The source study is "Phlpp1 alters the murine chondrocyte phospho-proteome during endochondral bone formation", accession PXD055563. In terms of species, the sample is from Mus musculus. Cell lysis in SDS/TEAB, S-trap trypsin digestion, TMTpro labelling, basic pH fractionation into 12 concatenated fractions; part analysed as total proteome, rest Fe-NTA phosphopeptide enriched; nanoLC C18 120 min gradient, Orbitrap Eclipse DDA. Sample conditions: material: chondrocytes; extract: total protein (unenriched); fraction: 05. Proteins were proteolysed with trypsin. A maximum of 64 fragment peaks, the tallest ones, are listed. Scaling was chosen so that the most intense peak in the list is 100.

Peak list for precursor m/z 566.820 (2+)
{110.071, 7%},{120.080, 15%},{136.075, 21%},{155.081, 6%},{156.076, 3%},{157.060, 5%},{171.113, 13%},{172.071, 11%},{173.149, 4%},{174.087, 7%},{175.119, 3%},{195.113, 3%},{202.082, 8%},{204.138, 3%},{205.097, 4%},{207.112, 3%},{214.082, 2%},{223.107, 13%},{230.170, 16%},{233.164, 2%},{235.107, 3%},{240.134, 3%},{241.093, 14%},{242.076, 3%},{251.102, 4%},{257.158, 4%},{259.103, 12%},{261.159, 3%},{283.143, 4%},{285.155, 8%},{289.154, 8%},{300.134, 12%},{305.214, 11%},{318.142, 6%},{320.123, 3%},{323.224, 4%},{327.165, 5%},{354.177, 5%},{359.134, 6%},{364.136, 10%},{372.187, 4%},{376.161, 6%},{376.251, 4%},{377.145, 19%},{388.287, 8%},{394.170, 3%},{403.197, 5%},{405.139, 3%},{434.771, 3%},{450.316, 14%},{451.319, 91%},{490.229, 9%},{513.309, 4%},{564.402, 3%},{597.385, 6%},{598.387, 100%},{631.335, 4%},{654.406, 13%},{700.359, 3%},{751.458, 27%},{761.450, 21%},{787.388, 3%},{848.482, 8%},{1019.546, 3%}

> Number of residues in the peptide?
7 amino acid residues.

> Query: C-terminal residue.
Lysine [K].

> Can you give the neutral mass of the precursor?
Subtract 1.00728 from the m/z and multiply the result by 2: 1131.625 Da.

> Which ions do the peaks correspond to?
120.08 imm(F)
136.08 imm(Y)
171.11 b2
172.07 int GN
174.09 int NS-CO
202.08 int NS
223.11 int SY-CO
241.09 int GNS-H2O
251.10 int SY
257.16 a3
259.10 int GNS
285.16 b3
305.21 intact tag
354.18 b4-H2O
372.19 b4
451.32 y1
598.39 y2
761.45 y3
848.48 y4
1019.55 y6

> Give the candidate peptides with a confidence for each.
- IGNSYFK(+304.21) 99%

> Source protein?
Stress-induced-phosphoprotein 1 (Stip1, Q60864), residues 306 to 312.